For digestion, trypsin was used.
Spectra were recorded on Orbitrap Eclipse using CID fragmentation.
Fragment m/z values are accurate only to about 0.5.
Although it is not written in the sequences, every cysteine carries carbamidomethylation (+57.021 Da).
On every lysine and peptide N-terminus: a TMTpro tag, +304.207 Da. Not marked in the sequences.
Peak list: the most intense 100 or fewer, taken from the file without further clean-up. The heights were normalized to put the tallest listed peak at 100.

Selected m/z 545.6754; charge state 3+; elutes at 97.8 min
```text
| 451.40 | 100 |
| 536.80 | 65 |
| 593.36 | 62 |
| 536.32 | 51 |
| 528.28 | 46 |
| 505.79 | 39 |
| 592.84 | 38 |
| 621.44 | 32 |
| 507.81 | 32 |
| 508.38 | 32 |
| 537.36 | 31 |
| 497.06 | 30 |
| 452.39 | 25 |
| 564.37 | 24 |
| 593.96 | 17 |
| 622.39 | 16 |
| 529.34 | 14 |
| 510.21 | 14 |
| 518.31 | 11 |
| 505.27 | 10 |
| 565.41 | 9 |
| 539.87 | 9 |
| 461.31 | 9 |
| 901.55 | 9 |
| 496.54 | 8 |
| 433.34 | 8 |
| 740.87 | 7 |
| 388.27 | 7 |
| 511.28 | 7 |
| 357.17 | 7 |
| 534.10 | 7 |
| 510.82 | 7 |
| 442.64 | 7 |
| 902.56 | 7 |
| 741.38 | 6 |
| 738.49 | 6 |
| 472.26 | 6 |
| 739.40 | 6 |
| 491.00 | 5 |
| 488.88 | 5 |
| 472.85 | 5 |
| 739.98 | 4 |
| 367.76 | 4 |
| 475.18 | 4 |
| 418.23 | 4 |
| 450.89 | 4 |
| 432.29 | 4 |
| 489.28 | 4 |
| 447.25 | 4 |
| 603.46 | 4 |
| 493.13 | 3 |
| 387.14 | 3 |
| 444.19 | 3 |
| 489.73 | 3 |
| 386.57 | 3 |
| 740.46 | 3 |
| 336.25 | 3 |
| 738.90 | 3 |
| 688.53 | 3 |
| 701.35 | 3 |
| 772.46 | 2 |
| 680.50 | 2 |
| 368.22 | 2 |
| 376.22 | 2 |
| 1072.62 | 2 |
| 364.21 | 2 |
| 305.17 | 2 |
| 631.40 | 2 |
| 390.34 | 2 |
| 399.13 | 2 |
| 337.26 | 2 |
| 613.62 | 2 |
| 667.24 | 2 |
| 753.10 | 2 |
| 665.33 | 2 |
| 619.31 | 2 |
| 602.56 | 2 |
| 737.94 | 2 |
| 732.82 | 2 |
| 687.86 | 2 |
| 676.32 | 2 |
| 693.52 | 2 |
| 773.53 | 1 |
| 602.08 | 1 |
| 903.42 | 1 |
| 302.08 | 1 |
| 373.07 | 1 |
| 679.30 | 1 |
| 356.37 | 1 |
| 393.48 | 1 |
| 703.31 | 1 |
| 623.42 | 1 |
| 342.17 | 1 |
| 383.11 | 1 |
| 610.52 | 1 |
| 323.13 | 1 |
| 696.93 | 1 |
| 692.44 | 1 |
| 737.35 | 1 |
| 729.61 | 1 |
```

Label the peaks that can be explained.
564.37 y2+; 621.44 y3+; 367.76 y4++; 432.29 y5++; 418.23 b1+; 701.35 b3+; 772.46 b4+; 901.55 b5+; 507.81 b6++; 536.80 b7++; 592.84 b8++; 433.34 y1-H2O+; 603.46 y3-H2O+; 390.34 a1+; 451.40 y1+ or b5++; 539.87 precursor-H2O+++; 565.41 y2+ iso1; 622.39 y3+ iso1; 773.53 b4+ iso1; 902.56 b5+ iso1

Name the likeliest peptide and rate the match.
{"LPWAELGLK": "99%"}

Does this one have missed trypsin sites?
No site was missed.

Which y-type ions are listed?
y2, y3, y4 and y5.

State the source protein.
Phosphoribosylformylglycinamidine synthase subunit PurL (purL, A0A291QBA2), residues 17 to 25.

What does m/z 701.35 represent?
At m/z 701.35: b3+, corresponding to the first 3 residues (LPW), charge 1+.